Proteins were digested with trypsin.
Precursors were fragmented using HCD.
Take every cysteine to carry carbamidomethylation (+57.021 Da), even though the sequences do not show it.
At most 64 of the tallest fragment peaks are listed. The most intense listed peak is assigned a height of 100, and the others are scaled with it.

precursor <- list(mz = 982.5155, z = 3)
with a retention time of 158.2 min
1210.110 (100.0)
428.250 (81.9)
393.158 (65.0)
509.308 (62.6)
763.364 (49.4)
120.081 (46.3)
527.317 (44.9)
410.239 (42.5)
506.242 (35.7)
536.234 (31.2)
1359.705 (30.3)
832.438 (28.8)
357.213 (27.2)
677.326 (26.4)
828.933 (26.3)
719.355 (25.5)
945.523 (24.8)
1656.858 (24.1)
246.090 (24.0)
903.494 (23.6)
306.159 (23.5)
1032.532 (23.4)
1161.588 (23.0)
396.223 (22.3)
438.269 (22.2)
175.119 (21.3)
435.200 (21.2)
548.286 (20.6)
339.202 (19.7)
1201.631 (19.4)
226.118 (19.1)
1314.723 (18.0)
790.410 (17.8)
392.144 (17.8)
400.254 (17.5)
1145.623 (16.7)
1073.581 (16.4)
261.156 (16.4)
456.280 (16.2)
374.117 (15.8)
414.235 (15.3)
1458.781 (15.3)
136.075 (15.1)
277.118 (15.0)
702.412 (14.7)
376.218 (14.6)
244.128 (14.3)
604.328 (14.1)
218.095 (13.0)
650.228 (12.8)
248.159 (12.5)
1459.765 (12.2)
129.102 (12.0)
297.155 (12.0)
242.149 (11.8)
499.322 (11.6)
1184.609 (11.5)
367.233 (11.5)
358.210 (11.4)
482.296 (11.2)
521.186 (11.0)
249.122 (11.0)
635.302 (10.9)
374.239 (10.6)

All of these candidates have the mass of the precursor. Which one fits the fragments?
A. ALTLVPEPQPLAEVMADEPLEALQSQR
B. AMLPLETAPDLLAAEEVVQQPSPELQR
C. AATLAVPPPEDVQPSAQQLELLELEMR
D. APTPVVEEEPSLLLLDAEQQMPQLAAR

AATLAVPPPEDVQPSAQQLELLELEMR, candidate C. Matched ions (b and y): 1 for A, 1 for B, 17 for C and 1 for D.

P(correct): 0.99
Fragment matches:
y_1 175.12
b_3-H2O 226.12
int QL 242.15
b_3 244.13
y_2 306.16
b_4-H2O 339.20
b_4 357.21
a_5 400.25
b_5-H2O 410.24
b_5 428.25
y_3 435.20
a_6 499.32
b_6-H2O 509.31
b_6 527.32
int PPPED 536.23
y_4 548.29
int PPPEDV 635.30
y_5 677.33
y_6 790.41
y_14^2 828.93
y_7 903.49
y_8 1032.53
y_9 1145.62
y_20^2 1161.59
y_21^2 1210.11
y_14 1656.86